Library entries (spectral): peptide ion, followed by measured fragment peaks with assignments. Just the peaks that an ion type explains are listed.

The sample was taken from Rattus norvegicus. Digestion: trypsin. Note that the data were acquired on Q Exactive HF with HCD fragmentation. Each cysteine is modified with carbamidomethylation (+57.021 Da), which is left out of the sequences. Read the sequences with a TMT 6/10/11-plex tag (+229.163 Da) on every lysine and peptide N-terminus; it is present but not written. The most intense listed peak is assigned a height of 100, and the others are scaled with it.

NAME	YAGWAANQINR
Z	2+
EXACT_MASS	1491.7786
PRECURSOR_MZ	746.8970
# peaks
(175.119,39.7) [y1]  (230.170,100.0) [whole tag]  (272.135,16.8) [y2-NH3]  (365.238,14.2) [a1]  (393.233,42.3) [b1]  (464.270,23.8) [b2]  (521.293,15.5) [b3]  (707.372,14.4) [b4]  (738.384,28.9) [p-NH3++]  (778.410,21.9) [b5]
(786.421,16.4) [y7]  (849.447,19.9) [b6]  (1029.520,28.5) [y9]  (1100.560,39.3) [y10]
END
P(correct): 99%

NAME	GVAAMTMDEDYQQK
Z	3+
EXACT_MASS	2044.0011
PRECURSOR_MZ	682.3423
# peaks
(101.071,9.9) [Imm-Q]  (104.053,31.6) [Imm-M]  (136.076,70.5) [Imm-Y]  (230.170,46.7) [whole tag]  (245.077,16.4) [internal-DE]  (247.075,9.9) [internal-MD]  (348.125,13.6) [internal-TMD]  (360.103,15.4) [internal-DED]  (376.276,100.0) [y1]  (386.259,9.0) [b2]
(457.297,20.4) [b3]  (487.310,22.3) [y2-NH3]  (504.335,98.0) [y2]  (528.335,54.7) [b4]  (615.371,22.2) [y3-NH3]  (632.394,45.8) [y3]  (659.376,55.7) [b5]  (742.417,19.0) [b6-H2O]  (760.424,51.5) [b6]  (795.459,20.0) [y4]
(891.468,15.0) [b7]  (910.488,13.9) [y5]  (1006.494,21.4) [b8]  (1250.559,35.4) [b10]
END
P(correct): 99%